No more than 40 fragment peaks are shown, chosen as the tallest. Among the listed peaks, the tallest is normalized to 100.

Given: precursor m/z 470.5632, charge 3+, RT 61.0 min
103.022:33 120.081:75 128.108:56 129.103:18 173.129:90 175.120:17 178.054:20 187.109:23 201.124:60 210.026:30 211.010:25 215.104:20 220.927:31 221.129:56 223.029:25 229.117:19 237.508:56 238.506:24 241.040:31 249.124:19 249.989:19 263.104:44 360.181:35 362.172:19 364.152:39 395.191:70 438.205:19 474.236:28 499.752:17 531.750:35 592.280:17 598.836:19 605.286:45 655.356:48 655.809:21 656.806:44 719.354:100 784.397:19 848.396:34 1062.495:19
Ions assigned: {"F immonium": 120.081, "y1-H2O": 129.103, "a2": 173.129, "y2-NH3": 187.109, "b2": 201.124, "y6 2+": 360.181, "internal FDV": 362.172, "internal TFD": 364.152, "y8 2+": 474.236, "y9-CH4SO 2+": 499.752, "y9 2+": 531.750, "y10 2+": 605.286, "y6-CH4SO": 655.356, "y11 2+": 655.809, "y6": 719.354, "y7-CH4SO": 784.397, "y7": 848.396, "y9": 1062.495}
Call: VTFDVEPDRM[+15.9949]GK
How sure: 99%
Explained intensity: 51%
Cleavages seen: 6 of 11
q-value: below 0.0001
Precursor neutral mass: 1408.668 Da
Order not fixed by the main ion series: P7-K12

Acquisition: Protein cleavage by trypsin. Instrument | Q Exactive.